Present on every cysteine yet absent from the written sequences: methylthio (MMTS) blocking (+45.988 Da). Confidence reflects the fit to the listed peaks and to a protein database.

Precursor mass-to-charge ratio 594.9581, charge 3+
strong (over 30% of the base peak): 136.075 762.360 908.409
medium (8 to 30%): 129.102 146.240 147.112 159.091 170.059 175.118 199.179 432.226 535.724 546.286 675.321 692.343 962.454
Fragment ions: imm. Y (136.075), y(1) (175.118), b(4) (432.226), y(4) (546.286), b(6) (692.343), y(6) (762.360), b(8) (908.409)
Best candidate: KGM[Oxidation]VPYSEISEEEIR
Conf.: near certain
Chemical formula: C76H123N19O28S | Monoisotopic mass: 1781.8506 Da | Precursor mass error: +1.1 ppm | Precursor neutral mass: 1781.852 Da | Residues whose order the peaks leave open: K1-V4, P5-Y6, S7-E8, S10-E11, E12-I14

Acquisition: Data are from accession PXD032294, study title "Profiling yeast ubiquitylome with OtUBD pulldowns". The sample material stems from Saccharomyces cerevisiae. The peptides result from digestion with trypsin. MS used: Q Exactive.